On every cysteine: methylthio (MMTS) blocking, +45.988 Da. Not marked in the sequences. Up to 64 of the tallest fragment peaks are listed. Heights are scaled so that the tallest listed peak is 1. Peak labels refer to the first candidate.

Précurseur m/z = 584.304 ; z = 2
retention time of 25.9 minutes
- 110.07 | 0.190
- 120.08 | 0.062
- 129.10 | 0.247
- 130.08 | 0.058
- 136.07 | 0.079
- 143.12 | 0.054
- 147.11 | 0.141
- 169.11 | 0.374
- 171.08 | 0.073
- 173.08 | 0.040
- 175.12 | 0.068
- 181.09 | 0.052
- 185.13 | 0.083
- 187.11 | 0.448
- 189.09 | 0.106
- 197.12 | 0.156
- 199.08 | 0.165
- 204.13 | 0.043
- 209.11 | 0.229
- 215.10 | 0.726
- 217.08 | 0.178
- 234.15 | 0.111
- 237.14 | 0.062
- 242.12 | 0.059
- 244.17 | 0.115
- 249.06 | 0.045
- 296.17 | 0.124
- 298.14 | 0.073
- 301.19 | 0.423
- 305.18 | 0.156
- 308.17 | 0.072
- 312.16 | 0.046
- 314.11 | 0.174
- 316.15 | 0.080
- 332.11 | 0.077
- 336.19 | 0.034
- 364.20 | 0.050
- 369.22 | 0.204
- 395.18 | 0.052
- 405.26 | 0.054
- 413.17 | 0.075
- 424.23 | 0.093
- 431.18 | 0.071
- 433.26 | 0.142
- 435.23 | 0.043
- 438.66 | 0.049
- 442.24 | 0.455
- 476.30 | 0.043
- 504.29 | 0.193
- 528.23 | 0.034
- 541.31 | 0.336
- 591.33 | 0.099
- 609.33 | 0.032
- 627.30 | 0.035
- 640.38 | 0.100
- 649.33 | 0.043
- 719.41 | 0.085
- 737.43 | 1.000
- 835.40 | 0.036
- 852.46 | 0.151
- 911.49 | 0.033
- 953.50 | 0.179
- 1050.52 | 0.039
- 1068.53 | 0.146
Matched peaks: [(147.11, "y1"), (234.15, "y2"), (305.18, "y3"), (442.24, "y4"), (541.31, "y5"), (640.38, "y6"), (737.43, "y7"), (369.22, "y7(2+)"), (852.46, "y8"), (953.50, "y9"), (1068.53, "y10"), (215.10, "b2"), (316.15, "b3"), (431.18, "b4"), (528.23, "b5"), (627.30, "b6"), (424.23, "y4-H2O"), (1050.52, "y10-H2O"), (298.14, "b3-H2O"), (187.11, "a2"), (189.09, "internal-DT-CO"), (217.08, "internal-DT"), (237.14, "internal-VH"), (308.17, "internal-VHA"), (332.11, "internal-DTD"), (433.26, "internal-PVVH"), (504.29, "internal-PVVHA"), (591.33, "internal-PVVHAS"), (110.07, "immonium H")]
Candidate: VDTDPVVHASK [near certain]
Modifications: none
Theoretical neutral mass: 1166.5932 Da
Explained intensity: 63%
Cleavages seen: 10 of 10
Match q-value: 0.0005
Residues whose order the peaks leave open: none

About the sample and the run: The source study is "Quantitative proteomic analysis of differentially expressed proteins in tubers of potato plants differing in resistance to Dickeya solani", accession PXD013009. Source organism: Solanum tuberosum. The study compares tuber proteomes of potato cultivars and diploid Solanum hybrid clones that are highly resistant or susceptible to the soft-rot bacterium Dickeya solani. Tubers were wounded and inoculated with bacteria, mock-inoculated with water, or left intact, and sampled 8 hours later for label-free proteomics. Sample details: material: tuber tissue. For digestion, trypsin was used. MS/MS acquired on Q Exactive.